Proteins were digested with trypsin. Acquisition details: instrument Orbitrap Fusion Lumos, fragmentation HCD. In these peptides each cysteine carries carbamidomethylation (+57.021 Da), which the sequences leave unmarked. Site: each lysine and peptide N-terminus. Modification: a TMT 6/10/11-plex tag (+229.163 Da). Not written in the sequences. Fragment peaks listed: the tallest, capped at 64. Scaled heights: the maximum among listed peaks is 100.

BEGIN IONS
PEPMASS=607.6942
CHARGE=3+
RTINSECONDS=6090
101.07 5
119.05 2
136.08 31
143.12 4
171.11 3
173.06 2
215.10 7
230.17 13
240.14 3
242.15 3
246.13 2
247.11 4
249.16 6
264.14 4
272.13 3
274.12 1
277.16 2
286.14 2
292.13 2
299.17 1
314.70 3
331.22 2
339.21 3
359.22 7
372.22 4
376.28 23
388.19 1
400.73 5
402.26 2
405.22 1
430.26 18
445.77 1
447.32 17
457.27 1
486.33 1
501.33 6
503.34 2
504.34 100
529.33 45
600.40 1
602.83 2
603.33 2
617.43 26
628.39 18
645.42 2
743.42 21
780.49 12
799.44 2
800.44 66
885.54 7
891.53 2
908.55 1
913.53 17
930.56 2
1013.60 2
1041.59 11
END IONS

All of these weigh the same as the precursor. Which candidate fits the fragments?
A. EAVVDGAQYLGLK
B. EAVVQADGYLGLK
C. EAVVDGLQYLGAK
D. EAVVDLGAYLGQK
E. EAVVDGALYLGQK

The answer is C. Matched b and y ion counts: 7 for A, 5 for B, 14 for C, 9 for D and 8 for E.

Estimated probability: 99%
Peak labels:
101.07	Q immonium
136.08	Y immonium
143.12	AV-CO internal
171.11	AV internal
173.06	DG internal
215.10	VD internal
230.17	intact tag
242.15	LQ internal
249.16	YL-CO internal
264.14	QY-CO internal
272.13	VDG internal
277.16	YL internal
286.14	DGL internal
292.13	QY internal
299.17	GLQ internal
331.22	a1
359.22	b1
376.28	y1
402.26	a2
405.22	LQY internal
430.26	b2
447.32	y2
486.33	y3-H2O
501.33	a3
504.34	y3
529.33	b3
600.40	y4-NH3
617.43	y4
628.39	b4
743.42	b5
780.49	y5
800.44	b6
885.54	a7
891.53	y6-NH3
908.55	y6
913.53	b7
1013.60	a8
1041.59	b8